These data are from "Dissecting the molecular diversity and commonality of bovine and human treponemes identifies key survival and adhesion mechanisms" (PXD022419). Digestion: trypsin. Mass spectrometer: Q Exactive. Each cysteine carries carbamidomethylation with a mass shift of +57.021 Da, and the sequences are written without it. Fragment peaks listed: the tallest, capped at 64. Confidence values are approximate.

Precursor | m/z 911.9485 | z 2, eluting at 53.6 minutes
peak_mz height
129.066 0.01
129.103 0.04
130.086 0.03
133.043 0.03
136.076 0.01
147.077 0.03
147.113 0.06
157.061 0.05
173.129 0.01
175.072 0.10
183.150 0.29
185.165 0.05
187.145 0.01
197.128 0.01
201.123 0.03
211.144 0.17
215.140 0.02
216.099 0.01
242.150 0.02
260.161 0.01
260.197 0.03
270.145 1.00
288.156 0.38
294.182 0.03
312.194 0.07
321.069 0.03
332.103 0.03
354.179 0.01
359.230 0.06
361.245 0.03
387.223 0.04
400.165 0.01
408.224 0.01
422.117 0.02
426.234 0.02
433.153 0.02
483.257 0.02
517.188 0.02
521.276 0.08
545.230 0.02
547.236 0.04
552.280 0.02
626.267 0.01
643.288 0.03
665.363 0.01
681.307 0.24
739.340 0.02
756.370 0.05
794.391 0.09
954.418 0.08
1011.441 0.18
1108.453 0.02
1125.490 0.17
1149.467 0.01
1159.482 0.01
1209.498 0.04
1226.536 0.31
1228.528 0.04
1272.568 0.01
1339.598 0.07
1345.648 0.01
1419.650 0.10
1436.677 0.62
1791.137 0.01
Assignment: SSLVPLTNGCICCTLK
ID confidence: 0.99
Could also be: none
Molecular formula: C75H131N21O25S3
Calculated monoisotopic mass: 1821.8787 Da
Precursor error: +2.0 ppm
Intensity explained: 91%
Backbone bonds with an ion: 13 of 15
Measured neutral mass: 1821.882 Da
Peak labels:
| m/z | ion |
|---|---|
| 129.103 | y1-H2O |
| 130.086 | y1-NH3 |
| 133.043 | Imm-C(cam) |
| 147.077 | a2 |
| 147.113 | y1 |
| 157.061 | b2-H2O |
| 173.129 | internal-SL-CO |
| 175.072 | b2 |
| 183.150 | internal-PL-CO |
| 187.145 | internal-LT-CO |
| 197.128 | internal-VP |
| 201.123 | internal-SL |
| 211.144 | internal-PL |
| 215.140 | internal-LT |
| 216.099 | internal-TN |
| 260.161 | a3 |
| 260.197 | y2 |
| 270.145 | b3-H2O |
| 288.156 | b3 |
| 294.182 | internal-PLT-H2O |
| 312.194 | internal-PLT |
| 321.069 | internal-CC |
| 332.103 | internal-NGC |
| 359.230 | a4 |
| 361.245 | y3 |
| 387.223 | b4 |
| 422.117 | internal-CCT |
| 426.234 | internal-PLTN |
| 433.153 | internal-TNGC |
| 483.257 | internal-PLTNG |
| 521.276 | y4 |
| 643.288 | internal-PLTNGC |
| 681.307 | y5 |
| 794.391 | y6 |
| 954.418 | y7 |
| 1011.441 | y8 |
| 1108.453 | y9-NH3 |
| 1125.490 | y9 |
| 1209.498 | y10-NH3 |
| 1226.536 | y10 |
| 1419.650 | y12-NH3 |
| 1436.677 | y12 |